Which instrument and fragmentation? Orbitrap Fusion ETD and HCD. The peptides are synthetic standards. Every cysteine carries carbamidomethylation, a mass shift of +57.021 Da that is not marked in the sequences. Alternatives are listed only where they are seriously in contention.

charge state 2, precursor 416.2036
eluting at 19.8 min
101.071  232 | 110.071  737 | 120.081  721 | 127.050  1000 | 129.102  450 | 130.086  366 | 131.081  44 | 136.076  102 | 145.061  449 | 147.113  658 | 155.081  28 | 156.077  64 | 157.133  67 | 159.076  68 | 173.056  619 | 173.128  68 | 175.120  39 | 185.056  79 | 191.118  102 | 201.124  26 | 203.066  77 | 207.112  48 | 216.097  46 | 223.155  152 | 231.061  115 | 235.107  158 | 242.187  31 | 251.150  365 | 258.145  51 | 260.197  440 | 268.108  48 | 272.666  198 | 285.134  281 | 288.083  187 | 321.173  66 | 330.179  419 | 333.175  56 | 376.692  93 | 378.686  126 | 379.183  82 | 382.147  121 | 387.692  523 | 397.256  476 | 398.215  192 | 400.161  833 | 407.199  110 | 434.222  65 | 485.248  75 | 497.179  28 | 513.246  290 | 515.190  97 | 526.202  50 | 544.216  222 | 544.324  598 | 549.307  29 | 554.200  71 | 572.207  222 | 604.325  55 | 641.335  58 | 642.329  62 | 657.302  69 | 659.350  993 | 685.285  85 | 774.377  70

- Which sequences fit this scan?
  GDDFHIK, 99%

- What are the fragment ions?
  147.113	y1+
260.197	y2+
397.256	y3+
544.324	y4+
272.666	y4++
659.350	y5+
330.179	y5++
774.377	y6+
387.692	y6++
173.056	b2+
288.083	b3+
572.207	b5+
129.102	y1-H2O+
130.086	y1-NH3+
242.187	y2-H2O+
641.335	y5-H2O+
642.329	y5-NH3+
321.173	y5-H2O++
378.686	y6-H2O++
379.183	y6-NH3++
554.200	b5-H2O+
145.061	a2+
544.216	a5+
407.199	parent-H2O++
203.066	internal DD-CO
223.155	internal HI-CO
231.061	internal DD
251.150	internal HI
285.134	internal FH
398.215	internal FHI
400.161	internal DFH
513.246	internal DFHI
515.190	internal DDFH
110.071	imm(H)
120.081	imm(F)

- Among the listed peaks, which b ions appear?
  b2, b3 and b5.

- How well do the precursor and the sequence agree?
  The error is +0.5 ppm relative to the theoretical m/z of 416.2034.

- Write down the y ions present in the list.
  y1, y2, y3, y4, y5 and y6.